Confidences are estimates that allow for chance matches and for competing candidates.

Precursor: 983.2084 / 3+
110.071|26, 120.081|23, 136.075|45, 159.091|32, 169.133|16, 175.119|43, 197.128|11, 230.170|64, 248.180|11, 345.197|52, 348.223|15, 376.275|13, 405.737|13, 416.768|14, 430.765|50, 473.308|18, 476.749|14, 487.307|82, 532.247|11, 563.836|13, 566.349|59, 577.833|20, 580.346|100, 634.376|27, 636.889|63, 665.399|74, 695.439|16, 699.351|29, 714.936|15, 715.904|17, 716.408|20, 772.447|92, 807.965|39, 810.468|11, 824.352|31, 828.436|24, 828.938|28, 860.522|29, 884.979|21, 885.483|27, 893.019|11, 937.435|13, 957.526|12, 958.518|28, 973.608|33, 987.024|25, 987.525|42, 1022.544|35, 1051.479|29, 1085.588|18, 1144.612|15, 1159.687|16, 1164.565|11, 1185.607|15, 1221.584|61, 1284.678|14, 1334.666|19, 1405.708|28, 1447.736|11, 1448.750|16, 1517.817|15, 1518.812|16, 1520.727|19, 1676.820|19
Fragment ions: 120.08 [imm. F], 136.08 [imm. Y], 175.12 [y1], 230.17 [cleaved tag], 577.83 [b6^2+], 634.38 [b7^2+], 715.90 [b8^2+], 716.41 [b8^2+ M+1], 1144.61 [y11], 1517.82 [y14], 1518.81 [y14 M+1]
Candidate peptides: {"(tmt)-YGK(tmt)SPYLYPLYGLGELPQGFAR": 0.60}
Measured neutral mass: 2946.603 Da

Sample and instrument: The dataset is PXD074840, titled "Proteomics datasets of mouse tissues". Taxon: Mus musculus. Conditions of this sample: strain: C57BL/6N; sex: male and female mixed in TMT set. The enzyme used for digestion was trypsin. The measurements used Orbitrap Exploris 240 as the mass spectrometer and HCD for fragmentation.